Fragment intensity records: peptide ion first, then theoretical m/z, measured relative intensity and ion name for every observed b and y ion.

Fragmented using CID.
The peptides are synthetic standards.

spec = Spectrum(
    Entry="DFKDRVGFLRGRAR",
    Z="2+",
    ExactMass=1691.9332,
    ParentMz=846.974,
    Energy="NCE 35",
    mz_array=np.array([459.279, 516.315, 594.365, 646.349, 651.879, 662.326, 715.926, 724.399, 728.464, 759.918, 761.394, 789.460, 818.416, 932.554, 1031.622, 1078.568, 1234.669, 1447.792, 1518.829]),
    intensity_array=np.array([3.0, 5.0, 79.0, 2.0, 3.0, 2.0, 14.0, 16.0, 1.0, 100.0, 14.0, 85.0, 3.0, 2.0, 3.0, 2.0, 2.0, 2.0, 2.0]),
    ann=["y4+", "y9++", "y10++", "b11++", "y11++", "b5+", "y12++", "b12++", "y6+", "b13++", "b6+", "y13++", "b7+", "y8+", "y9+", "b9+", "b10+", "b12+", "b13+"]
)

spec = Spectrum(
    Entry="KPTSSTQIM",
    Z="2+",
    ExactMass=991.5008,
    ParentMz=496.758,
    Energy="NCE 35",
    mz_array=np.array([150.058, 226.155, 263.142, 327.203, 365.690, 391.201, 414.235, 422.232, 579.281, 602.314, 666.313, 730.373, 767.360, 843.457]),
    intensity_array=np.array([20.0, 5.0, 30.0, 3.0, 13.0, 4.0, 22.0, 49.0, 3.0, 7.0, 2.0, 79.0, 4.0, 100.0]),
    ann=["y1+", "b2+", "y2+", "b3+", "b7++", "y3+", "b4+", "b8++", "y5+", "b6+", "y6+", "b7+", "y7+", "b8+"]
)

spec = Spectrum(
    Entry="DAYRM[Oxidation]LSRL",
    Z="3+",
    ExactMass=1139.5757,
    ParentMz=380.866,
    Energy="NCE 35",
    mz_array=np.array([187.071, 318.181, 327.139, 375.235, 396.231, 477.763, 488.319, 505.248, 506.236, 513.282]),
    intensity_array=np.array([9.0, 2.0, 1.0, 4.0, 11.0, 100.0, 3.0, 3.0, 2.0, 3.0]),
    ann=["b2+", "y5++", "b5++", "y3+", "y6++", "y7++", "y4+", "b8++", "b4+", "y8++"]
)